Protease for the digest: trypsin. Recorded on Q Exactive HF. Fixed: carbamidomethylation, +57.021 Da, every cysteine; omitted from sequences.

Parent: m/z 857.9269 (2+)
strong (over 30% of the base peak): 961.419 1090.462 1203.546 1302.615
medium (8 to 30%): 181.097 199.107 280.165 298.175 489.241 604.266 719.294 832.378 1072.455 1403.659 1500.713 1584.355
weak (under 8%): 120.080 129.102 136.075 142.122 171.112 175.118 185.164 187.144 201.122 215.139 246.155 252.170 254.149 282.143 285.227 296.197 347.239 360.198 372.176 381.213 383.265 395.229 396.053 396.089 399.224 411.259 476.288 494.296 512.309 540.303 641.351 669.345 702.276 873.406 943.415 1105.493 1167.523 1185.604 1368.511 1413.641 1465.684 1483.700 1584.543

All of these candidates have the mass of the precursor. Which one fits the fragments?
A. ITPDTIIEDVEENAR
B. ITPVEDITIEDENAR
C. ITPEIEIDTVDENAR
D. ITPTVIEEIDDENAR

ITPTVIEEIDDENAR, option D.

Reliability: confident, 99%
Fragment ions: 1203.546 = y10, 1090.462 = y9, 961.419 = y8, 1302.615 = y11, 1500.713 = y13, 832.378 = y7, 280.165 = PTV-H2O internal, 181.097 = TP-H2O internal, 298.175 = PTV internal, 604.266 = y5, 719.294 = y6, 1403.659 = y12, 199.107 = TP internal, 489.241 = y4, 1072.455 = y9-H2O, 171.112 = TP-CO internal, 411.259 = PTVI internal, 187.144 = a2, 494.296 = b5-H2O, 215.139 = b2, 943.415 = y8-H2O, 360.198 = y3, 395.229 = b4-H2O, 175.118 = y1, 540.303 = PTVIE internal, 512.309 = b5, 372.176 = IEE internal, 669.345 = PTVIEE internal, 1483.700 = y13-NH3, 399.224 = TPTV internal, 246.155 = y2, 201.122 = TV internal